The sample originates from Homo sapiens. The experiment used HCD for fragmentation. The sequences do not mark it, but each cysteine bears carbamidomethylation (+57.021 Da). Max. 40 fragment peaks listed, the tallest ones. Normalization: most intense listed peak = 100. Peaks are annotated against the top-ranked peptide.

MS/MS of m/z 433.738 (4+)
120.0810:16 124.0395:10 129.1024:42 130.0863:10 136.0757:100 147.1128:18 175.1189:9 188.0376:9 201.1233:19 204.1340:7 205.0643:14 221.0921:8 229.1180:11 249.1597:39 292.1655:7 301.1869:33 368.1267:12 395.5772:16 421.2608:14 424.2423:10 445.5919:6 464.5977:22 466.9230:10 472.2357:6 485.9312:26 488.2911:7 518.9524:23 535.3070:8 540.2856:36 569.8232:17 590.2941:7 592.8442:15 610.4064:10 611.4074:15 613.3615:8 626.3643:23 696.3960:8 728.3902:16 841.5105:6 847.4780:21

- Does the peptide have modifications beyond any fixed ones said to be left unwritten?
  Yes, as follows: oxidation on M4.

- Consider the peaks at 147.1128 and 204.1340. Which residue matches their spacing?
  Gap 57.0212: glycine (G), residue mass 57.0215.

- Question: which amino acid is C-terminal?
  Lysine, written K.

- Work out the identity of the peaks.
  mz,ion
147.1128,y1+ +K
204.1340,y2+ +G
301.1869,y3+ +P
613.3615,y6+ +ALQ
847.4780,y8+ +PH
424.2423,y8++
488.2911,y9++ +K
569.8232,y10++ +Y
626.3643,y11++ +I
466.9230,y12+++ +M(+15.99)
728.3902,y13++ +G
485.9312,y13+++
540.2856,y14+++ +Y
129.1024,y1-H2O+
130.0863,y1-NH3+
696.3960,y13-CH4SO++
249.1597,a2+
205.0643,GM(+15.99) internal
221.0921,YG internal
292.1655,YK internal
368.1267,YGM(+15.99) internal
136.0757,immonium Y

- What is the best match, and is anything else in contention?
  LYGM(+15.99)IYKPHALQPGK
Chance of being right: 0.99

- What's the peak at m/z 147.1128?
  Peak at m/z 147.1128, assigned y1+: the last residue (K), charge 1+.

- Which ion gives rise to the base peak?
  The identity of the m/z 136.0757 peak is immonium Y: the immonium ion of tyrosine.